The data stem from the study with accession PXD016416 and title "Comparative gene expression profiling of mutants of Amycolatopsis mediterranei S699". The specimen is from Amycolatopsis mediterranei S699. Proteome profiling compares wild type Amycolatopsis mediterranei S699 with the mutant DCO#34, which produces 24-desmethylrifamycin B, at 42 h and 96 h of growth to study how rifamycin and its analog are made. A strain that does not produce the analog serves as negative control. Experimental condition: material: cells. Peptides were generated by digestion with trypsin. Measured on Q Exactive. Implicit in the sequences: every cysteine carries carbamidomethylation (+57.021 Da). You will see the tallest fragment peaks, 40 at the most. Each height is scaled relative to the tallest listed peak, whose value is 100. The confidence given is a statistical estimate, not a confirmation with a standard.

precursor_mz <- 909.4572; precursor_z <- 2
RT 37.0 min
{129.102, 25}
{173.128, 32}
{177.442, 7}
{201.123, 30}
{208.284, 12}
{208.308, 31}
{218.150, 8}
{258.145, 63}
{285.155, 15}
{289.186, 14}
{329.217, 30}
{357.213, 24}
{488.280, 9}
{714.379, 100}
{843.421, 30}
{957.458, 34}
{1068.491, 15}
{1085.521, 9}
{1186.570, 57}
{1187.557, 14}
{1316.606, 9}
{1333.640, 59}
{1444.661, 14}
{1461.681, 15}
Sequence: SIGVQFTQNEPEQAAAK (99%)
Chemical formula: C78H124N22O28 | Calculated mass: 1816.8955 Da | Error: +2.4 ppm | Share of listed intensity explained: 88% | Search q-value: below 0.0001 | Organism: Amycolatopsis mediterranei | Stretches of unproven order: S1-I2, P11-E12, Q13-A14, A16-K17
Ion assignments: 129.102: y1-H2O, 173.128: a2, 201.123: b2, 218.150: y2, 258.145: b3, 285.155: internal GVQ, 289.186: y3, 329.217: a4, 357.213: b4, 488.280: y5, 714.379: y7, 843.421: y8, 957.458: y9, 1068.491: y10-NH3, 1085.521: y10, 1186.570: y11, 1316.606: y12-NH3, 1333.640: y12, 1444.661: y13-NH3